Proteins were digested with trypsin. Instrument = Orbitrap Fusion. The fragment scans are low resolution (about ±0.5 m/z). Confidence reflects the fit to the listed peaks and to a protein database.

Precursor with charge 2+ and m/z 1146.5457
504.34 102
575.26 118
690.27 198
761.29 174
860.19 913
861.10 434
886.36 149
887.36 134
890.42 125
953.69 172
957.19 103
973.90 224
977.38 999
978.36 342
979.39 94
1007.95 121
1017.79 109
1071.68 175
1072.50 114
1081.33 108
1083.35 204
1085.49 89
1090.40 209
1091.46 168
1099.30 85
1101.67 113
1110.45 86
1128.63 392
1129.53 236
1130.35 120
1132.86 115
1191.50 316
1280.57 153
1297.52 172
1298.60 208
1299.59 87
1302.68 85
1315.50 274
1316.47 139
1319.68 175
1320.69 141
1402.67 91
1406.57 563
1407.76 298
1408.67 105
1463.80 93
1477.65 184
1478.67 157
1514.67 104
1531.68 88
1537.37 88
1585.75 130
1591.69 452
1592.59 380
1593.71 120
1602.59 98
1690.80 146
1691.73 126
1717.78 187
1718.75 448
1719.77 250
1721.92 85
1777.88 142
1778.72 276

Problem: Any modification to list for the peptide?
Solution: The answer is no.

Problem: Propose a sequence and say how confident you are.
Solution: GSLEQSVNASQTISEADAKDEL
Chance of being right: 99%
Next best: none in contention

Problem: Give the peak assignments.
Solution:
504.34,y4
575.26,y5
690.27,y6
761.29,y7
890.42,y8
977.38,y9
1090.40,y10
1191.50,y11
1319.68,y12
1406.57,y13
1477.65,y14
1591.69,y15
1690.80,y16
1777.88,y17
953.69,y18++
886.36,b9
1315.50,b13
1402.67,b14
1531.68,b15
1602.59,b16
1717.78,b17
1297.52,b13-H2O
1298.60,b13-NH3
1514.67,b15-NH3
1585.75,b16-NH3
978.36,y9 13C
1091.46,y10 13C
1299.59,b13-NH3 13C
1316.47,b13 13C
1320.69,y12 13C
1407.76,y13 13C
1478.67,y14 13C
1592.59,y15 13C
1691.73,y16 13C

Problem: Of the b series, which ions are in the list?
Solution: b9, b13, b14, b15, b16 and b17.

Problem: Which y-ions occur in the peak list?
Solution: y4, y5, y6, y7, y8, y9, y10, y11, y12, y13, y14, y15, y16, y17 and y18.

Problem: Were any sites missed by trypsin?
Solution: Missed cleavage count: 1; located after K19.

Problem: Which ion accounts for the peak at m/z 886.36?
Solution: The peak at m/z 886.36 comes from b9, that is, the first 9 residues (GSLEQSVNA), charge 1+.